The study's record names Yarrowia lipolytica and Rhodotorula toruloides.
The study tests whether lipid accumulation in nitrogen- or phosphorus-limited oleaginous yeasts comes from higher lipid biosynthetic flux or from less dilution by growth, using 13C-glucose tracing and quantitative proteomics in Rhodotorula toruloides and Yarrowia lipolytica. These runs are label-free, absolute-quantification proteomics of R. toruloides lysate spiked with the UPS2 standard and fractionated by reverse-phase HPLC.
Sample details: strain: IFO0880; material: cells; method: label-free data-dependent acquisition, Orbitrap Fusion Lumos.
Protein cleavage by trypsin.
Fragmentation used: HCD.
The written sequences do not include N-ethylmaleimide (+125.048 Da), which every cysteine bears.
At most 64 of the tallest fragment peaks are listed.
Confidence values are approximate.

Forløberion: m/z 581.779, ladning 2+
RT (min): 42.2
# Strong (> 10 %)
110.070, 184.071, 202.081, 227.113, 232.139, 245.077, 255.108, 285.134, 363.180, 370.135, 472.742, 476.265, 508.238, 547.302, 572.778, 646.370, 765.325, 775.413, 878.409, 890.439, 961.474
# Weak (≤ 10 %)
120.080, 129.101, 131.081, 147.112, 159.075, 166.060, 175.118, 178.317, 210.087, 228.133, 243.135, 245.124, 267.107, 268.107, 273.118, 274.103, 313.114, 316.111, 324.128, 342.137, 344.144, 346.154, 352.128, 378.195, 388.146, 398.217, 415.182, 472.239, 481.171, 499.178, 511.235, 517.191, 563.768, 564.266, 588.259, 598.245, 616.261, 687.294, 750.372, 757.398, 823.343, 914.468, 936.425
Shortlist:
1. GGSADEVALMGR (confident)
Modifications: none | Elemental formula: C46H79N15O18S | Share of listed intensity explained: 70% | Bonds covered: 9 of 11 | Order taken from the database: G1-S3
Peak identities: [(131.081, "int SA-CO"), (159.075, "int SA"), (175.118, "y1+"), (184.071, "b3-H2O+"), (202.081, "b3+"), (232.139, "y2+"), (245.077, "int DE"), (245.124, "a4+"), (255.108, "b4-H2O+"), (273.118, "b4+"), (274.103, "int SAD"), (344.144, "int DEV"), (346.154, "y3-NH3+"), (363.180, "y3+"), (370.135, "b5-H2O+"), (388.146, "b5+"), (415.182, "int ADEV"), (472.239, "y9-H2O++"), (476.265, "y4+"), (499.178, "b6-H2O+"), (517.191, "b6+"), (547.302, "y5+"), (572.778, "precursor-H2O++"), (588.259, "a7+"), (598.245, "b7-H2O+"), (616.261, "b7+"), (646.370, "y6+"), (687.294, "b8+"), (757.398, "y7-H2O+"), (775.413, "y7+"), (890.439, "y8+"), (961.474, "y9+")]